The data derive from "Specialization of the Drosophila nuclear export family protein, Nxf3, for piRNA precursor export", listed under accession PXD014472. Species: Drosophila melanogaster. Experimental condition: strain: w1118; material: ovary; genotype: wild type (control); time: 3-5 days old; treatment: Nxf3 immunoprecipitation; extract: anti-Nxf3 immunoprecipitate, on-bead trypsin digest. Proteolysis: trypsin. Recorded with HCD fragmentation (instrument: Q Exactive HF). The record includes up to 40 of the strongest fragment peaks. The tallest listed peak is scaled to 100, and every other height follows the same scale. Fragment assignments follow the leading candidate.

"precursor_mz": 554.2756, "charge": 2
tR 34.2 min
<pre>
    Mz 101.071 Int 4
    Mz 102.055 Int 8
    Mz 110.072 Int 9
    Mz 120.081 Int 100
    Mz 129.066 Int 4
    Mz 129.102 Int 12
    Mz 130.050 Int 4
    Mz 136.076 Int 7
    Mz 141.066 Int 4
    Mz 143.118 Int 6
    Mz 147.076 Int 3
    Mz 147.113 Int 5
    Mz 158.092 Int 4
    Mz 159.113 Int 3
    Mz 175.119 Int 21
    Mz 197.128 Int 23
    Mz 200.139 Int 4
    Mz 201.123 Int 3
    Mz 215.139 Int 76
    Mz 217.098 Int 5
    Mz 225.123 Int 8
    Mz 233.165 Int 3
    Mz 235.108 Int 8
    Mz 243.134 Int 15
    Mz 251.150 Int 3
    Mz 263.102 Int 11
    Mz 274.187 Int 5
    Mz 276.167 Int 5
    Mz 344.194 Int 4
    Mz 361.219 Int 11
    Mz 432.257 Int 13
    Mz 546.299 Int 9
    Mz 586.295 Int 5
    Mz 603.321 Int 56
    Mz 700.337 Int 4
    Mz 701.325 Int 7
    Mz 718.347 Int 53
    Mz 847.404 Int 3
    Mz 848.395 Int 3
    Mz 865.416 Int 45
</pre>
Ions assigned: 175.12: y1; 274.19: y2; 361.22: y3; 432.26: y4; 546.30: y5; 603.32: y6; 718.35: y7; 865.42: y8; 243.13: b2; 158.09: y1-17; 344.19: y3-17; 586.30: y6-17; 700.34: y7-18; 701.33: y7-17; 847.40: y8-18; 848.40: y8-17; 225.12: b2-18; 102.06: a1; 215.14: a2; 235.11: internal FD-28; 263.10: internal FD; 120.08: immonium F
What it could be:
1. ELFDGNASVR | 99%
Molecular formula: C47H74N14O17 | Calculated mass: 1106.5356 Da | Backbone bonds with an ion: 8 of 9 | Neutral mass: 1106.537 Da | Residues whose order the peaks leave open: E1-L2